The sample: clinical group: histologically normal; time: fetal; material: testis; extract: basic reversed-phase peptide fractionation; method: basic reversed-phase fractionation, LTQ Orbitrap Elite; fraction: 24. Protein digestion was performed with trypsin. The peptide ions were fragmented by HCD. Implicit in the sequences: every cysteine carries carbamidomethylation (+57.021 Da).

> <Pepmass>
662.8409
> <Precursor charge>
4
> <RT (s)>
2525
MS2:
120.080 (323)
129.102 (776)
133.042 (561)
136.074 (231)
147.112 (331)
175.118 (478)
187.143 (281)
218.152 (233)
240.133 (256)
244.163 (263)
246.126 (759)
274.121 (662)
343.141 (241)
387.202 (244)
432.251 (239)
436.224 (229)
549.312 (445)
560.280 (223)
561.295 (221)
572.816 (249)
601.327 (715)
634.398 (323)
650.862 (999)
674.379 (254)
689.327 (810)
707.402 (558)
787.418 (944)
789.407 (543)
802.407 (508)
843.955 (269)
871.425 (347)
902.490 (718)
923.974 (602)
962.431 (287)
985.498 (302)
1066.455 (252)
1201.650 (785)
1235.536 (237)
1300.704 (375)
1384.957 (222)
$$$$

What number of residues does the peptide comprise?
Residue count: 22.

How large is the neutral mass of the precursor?
2647.334 Da, obtained as 4 × (m/z − 1.00728).

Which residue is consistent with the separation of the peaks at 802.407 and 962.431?
Gap: 160.024 | Match: cysteine (C) with carbamidomethylation | Residue mass: 160.031

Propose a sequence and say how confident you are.
  KM[Oxidation]LGNEICLCIVGNKIDLEKER - confident, 99%

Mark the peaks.
133.042: imm. C(cam), 175.118: y1, 246.126: int(IC-CO), 274.121: int(IC), 387.202: int(ICL), 432.251: y3, 560.280: b5, 561.295: y4, 572.816: y9 2+, 601.327: y10 2+, 650.862: y11 2+, 674.379: y5, 689.327: b6, 707.402: y12 2+, 787.418: y13 2+, 789.407: y6, 802.407: b7, 843.955: y14 2+, 902.490: y7, 923.974: y15 2+, 962.431: b8, 1201.650: y10, 1300.704: y11